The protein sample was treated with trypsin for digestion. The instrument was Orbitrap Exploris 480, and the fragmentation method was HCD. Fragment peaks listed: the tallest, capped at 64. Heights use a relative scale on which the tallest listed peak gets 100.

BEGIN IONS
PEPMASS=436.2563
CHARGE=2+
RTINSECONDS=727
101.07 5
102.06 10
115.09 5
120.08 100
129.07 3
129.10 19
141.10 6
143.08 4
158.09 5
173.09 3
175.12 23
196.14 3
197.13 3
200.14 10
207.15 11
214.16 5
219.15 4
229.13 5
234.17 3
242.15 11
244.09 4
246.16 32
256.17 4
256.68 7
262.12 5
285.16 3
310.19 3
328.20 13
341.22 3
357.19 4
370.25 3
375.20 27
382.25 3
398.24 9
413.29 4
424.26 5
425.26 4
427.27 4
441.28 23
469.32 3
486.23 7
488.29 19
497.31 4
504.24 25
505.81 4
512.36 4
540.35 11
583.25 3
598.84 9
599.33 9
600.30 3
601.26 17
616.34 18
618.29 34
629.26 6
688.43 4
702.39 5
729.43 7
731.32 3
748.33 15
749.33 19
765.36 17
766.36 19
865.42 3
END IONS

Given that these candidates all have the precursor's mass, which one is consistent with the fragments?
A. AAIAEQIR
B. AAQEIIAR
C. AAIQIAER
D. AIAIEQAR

C
Count of matched b and y ions: 5 for A, 4 for B, 8 for C and 4 for D.

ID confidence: 0.95
Explained peaks: 101.07 Imm-Q | 102.06 Imm-E | 115.09 a2 | 143.08 b2 | 158.09 y1-17 | 175.12 y1 | 256.17 b3 | 357.19 y3-18 | 375.20 y3 | 469.32 a5 | 488.29 y4 | 497.31 b5 | 616.34 y5 | 729.43 y6
Probable co-eluting peptide: AKQIVFNEEAR (3+), giving 200.14 b2 | 246.16 y2 | 328.20 b3 | 441.28 b4 | 504.24 y4 | 540.35 b5 | 618.29 y5 | 765.36 y6